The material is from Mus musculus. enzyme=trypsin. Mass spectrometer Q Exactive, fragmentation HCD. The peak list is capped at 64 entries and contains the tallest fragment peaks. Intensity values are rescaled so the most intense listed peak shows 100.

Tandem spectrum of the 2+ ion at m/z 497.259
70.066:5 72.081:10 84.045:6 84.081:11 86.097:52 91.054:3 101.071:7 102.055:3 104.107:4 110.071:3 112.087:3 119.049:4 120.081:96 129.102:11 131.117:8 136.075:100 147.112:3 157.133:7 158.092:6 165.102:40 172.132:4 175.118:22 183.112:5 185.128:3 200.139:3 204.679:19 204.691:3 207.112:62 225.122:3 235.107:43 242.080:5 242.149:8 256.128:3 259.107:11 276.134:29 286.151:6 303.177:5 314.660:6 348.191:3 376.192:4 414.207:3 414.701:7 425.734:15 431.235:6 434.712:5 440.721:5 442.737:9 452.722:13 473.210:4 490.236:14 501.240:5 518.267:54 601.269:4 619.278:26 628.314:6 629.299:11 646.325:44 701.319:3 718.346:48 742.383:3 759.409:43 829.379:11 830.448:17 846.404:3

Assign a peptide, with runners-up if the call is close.
YALQSQQR, probability 99%

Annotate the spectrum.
{"84.045": "imm. Q-NH3", "86.097": "imm. L/I", "101.071": "imm. Q", "112.087": "imm. R-NH3", "136.075": "imm. Y", "157.133": "int(AL-CO)", "158.092": "y(1)-NH3", "175.118": "y(1)", "185.128": "int(AL)", "207.112": "a(2)", "235.107": "b(2)", "242.149": "int(LQ)", "286.151": "y(2)-NH3", "303.177": "y(2)", "314.660": "y(5)-H2O(2+)", "348.191": "b(3)", "414.207": "y(3)-NH3", "431.235": "y(3)", "501.240": "y(4)-NH3", "518.267": "y(4)", "628.314": "y(5)-H2O", "629.299": "y(5)-NH3", "646.325": "y(5)", "742.383": "y(6)-NH3", "759.409": "y(6)", "830.448": "y(7)"}

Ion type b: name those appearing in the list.
b2 and b3.

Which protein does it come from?
3-ketoacyl-CoA thiolase, mitochondrial (Acaa2, Q8BWT1), residues 182 to 189.